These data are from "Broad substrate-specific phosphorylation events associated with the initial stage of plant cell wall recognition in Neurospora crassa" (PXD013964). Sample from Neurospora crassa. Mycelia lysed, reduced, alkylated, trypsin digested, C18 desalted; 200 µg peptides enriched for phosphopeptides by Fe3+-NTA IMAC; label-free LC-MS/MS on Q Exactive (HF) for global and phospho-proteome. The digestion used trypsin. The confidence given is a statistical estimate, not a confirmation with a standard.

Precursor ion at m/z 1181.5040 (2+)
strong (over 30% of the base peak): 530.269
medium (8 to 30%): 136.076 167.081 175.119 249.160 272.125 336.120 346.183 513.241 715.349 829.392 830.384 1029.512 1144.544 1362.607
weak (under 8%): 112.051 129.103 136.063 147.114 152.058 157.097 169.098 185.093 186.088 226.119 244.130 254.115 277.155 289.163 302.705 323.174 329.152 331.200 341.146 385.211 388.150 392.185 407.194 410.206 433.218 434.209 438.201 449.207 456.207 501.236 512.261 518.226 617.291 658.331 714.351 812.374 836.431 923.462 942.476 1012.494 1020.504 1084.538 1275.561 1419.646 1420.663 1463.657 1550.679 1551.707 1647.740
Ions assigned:
y5	530.269
y7	715.349
y8	829.392
y1	175.119
imm. Y	136.076
y10	1029.512
a2	249.160
y5-NH3	513.241
y13	1362.607
internal-PS-H2O	167.081
internal-DGV	272.125
y3	346.183
y11	1144.544
internal-YDG	336.120
internal-GV-CO	129.103
internal-QP	226.119
y12	1275.561
y6	658.331
b2	277.155
b3	392.185
y16	1647.740
y9	942.476
y4	433.218
y14	1463.657
y15	1550.679
y5-H2O	512.261
y3-NH3	329.152
b7-H3PO4	714.351
y8-NH3	812.374
y10-NH3	1012.494
internal-PS	185.093
internal-GV	157.097
b4	449.207
b6-H3PO4	617.291
internal-GQ	186.088
y2	289.163
Top hit: LYDGVS(ph)PSTSMDSINGQPSGNR, 0.99
Modified residues: phosphorylation on S6 | Precursor error: -0.4 ppm | Matched intensity: 75% | Bond coverage: 19 of 21 | Protein match: Class E vacuolar protein-sorting machinery protein HSE1 (NCU06500, Q7RYH5) | Protein positions: 288-309